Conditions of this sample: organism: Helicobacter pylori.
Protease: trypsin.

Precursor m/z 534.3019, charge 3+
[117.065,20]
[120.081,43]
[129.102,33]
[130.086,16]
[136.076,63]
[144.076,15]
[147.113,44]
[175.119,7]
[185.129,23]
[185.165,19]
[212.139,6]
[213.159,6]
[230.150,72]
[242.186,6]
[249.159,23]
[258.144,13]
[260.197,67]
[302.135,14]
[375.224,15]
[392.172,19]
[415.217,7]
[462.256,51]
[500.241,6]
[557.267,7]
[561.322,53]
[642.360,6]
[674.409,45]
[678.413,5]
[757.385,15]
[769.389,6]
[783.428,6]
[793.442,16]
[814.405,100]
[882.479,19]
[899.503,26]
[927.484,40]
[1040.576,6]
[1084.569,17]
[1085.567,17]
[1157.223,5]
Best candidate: (cam)-SLLRDDGILVSDLK (35%); (cam)-SILRDDGILVSDLK (35%)
Precursor neutral mass: 1599.884 Da
Fragment ions for the first candidate: b7+ (814.405); a2+ (230.150); y2+ (260.197); y5+ (561.322); y4+ (462.256); y6+ (674.409); y1+ (147.113); b8+ (927.484); y1-H2O+ (129.102); a1+ (117.065); internal LV-CO (185.165); y1-NH3+ (130.086); b6+ (757.385); y3+ (375.224); internal VSD (302.135); b2+ (258.144); internal LVSD (415.217); y2-H2O+ (242.186); internal LV (213.159); b9+ (1040.576); b5+ (642.360)